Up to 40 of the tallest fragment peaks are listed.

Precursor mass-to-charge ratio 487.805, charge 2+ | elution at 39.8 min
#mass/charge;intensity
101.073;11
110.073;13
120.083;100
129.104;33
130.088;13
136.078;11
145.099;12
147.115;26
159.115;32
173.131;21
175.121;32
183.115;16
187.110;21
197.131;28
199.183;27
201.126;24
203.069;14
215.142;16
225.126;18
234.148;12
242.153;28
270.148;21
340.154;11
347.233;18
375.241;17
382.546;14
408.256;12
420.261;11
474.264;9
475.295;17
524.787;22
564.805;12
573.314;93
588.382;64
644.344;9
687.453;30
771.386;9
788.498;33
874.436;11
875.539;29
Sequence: VSTVIQLSK - near certain, 99%
Theoretical neutral mass: 973.5808 Da; Bond coverage: 8 of 8; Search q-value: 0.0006; Taxon: Carnobacterium divergens
Identified fragments:
Imm-Q: 101.073
y1-H2O: 129.104
y1-NH3: 130.088
y1: 147.115
a2: 159.115
b2: 187.110
y2: 234.148
b3-H2O: 270.148
y3: 347.233
y4: 475.295
y5: 588.382
y6: 687.453
y7: 788.498
y8: 875.539

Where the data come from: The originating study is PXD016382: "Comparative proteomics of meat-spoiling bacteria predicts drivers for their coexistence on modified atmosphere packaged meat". The digest was prepared with trypsin. Spectra were acquired by HCD fragmentation; the instrument was Q Exactive HF-X.